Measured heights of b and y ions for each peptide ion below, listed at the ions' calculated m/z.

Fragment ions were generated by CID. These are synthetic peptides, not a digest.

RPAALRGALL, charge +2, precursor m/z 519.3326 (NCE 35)
245.19 7 y2
254.16 3 b2
325.20 2 b3
333.21 18 b6(2+)
361.72 7 b7(2+)
396.24 3 b4
397.24 12 b8(2+)
441.28 26 y9(2+)
453.79 35 b9(2+)
509.32 8 b5
529.35 2 y5
642.43 2 y6
665.42 2 b6
713.47 8 y7
722.44 1 b7
784.50 11 y8
881.56 100 y9

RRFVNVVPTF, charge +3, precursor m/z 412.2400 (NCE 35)
166.09 22 y1
364.19 6 y3
386.73 3 b6(2+)
436.27 88 b7(2+)
535.32 100 b9(2+)

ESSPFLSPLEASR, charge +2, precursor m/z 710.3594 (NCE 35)
262.15 2 y2
304.11 2 b3
333.19 6 y3
462.23 4 y4
548.24 2 b5
558.81 64 y10(2+)
602.32 26 y11(2+)
645.84 1 y12(2+)
661.32 16 b6
672.37 68 y6
748.35 7 b7
759.40 100 y7
872.48 22 y8
958.49 1 b9
1019.55 3 y9
1087.53 3 b10
1116.60 19 y10
1158.57 2 b11
1203.64 1 y11

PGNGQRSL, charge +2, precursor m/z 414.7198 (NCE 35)
132.10 3 y1
155.08 33 b2
219.13 5 y2
269.12 30 b3
280.66 4 y5(2+)
305.66 26 b6(2+)
326.15 10 b4
337.68 4 y6(2+)
349.17 40 b7(2+)
375.24 22 y3
454.20 5 b5
503.29 22 y4
560.32 69 y5
610.31 4 b6
674.36 89 y6
697.34 4 b7
731.38 100 y7

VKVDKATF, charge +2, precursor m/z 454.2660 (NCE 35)
166.09 5 y1
228.17 22 b2
267.13 4 y2
327.24 7 b3
371.73 11 b7(2+)
404.73 40 y7(2+)
442.27 4 b4
466.27 4 y4
570.36 3 b5
581.29 18 y5
641.40 4 b6
680.36 100 y6
742.45 7 b7
808.46 2 y7

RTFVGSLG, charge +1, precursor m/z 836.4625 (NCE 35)
258.16 11 b2
333.18 9 y4
405.22 20 b3
432.25 16 y5
504.29 18 b4
561.31 31 b5
579.31 38 y6
648.35 56 b6
680.36 11 y7
761.43 100 b7

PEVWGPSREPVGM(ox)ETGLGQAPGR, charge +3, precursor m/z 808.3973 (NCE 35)
326.17 19 b3
329.19 13 y3
349.70 1 y7(2+)
400.23 9 y4
428.74 3 y9(2+)
455.23 2 b8(2+)
493.26 1 y10(2+)
512.25 8 b4
519.75 2 b9(2+)
528.29 7 y5
566.77 2 y11(2+)
568.28 4 b10(2+)
569.27 12 b5
585.31 29 y6
595.29 3 y12(2+)
617.81 4 b11(2+)
644.82 7 y13(2+)
646.33 4 b12(2+)
666.32 5 b6
693.35 16 y14(2+)
698.39 7 y7
719.84 6 b13(2+)
753.36 30 b7
755.42 33 y8
757.87 7 y15(2+)
784.36 15 b14(2+)
834.89 7 b15(2+)
835.92 10 y16(2+)
856.46 13 y9
863.40 4 b16(2+)
879.43 4 y17(2+)
909.46 5 b8
919.94 21 b17(2+)
927.96 77 y18(2+)
948.45 11 b18(2+)
956.47 96 y19(2+)
985.51 8 y10
1012.48 13 b19(2+)
1038.50 10 b9
1048.00 19 b20(2+)
1049.51 100 y20(2+)
1096.53 1 b21(2+)
1099.04 58 y21(2+)
1132.54 1 y11
1163.57 8 y22(2+)
1189.56 7 y12
1234.62 7 b11
1288.63 1 y13
1291.64 2 b12
1385.68 2 y14

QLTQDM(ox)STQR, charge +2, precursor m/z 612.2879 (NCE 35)
242.15 11 b2
303.18 16 y2
343.20 5 b3
404.23 16 y3
441.19 21 y7(2+)
491.26 100 y4
586.28 47 b5
638.29 32 y5
753.32 63 y6
881.38 16 y7
982.43 42 y8

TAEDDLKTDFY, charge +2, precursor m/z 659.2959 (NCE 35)
302.13 10 b3
329.15 29 y2
337.16 3 y5(2+)
387.19 2 b7(2+)
417.16 12 b4
437.71 1 b8(2+)
444.18 4 y3
451.22 2 y7(2+)
495.22 10 b9(2+)
508.73 3 y8(2+)
532.19 24 b5
545.22 23 y4
568.76 47 b10(2+)
573.25 34 y9(2+)
608.77 36 y10(2+)
645.27 54 b6
673.32 56 y5
773.37 28 b7
786.40 32 y6
874.42 48 b8
901.43 27 y7
989.44 48 b9
1016.46 46 y8
1136.51 100 b10
1145.50 68 y9
1216.54 1 y10

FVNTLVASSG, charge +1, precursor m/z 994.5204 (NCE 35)
361.19 1 b3
462.23 3 b4
533.29 1 y6
575.32 23 b5
634.34 4 y7
674.39 64 b6
745.42 64 b7
748.38 4 y8
832.46 68 b8
847.45 1 y9
919.49 100 b9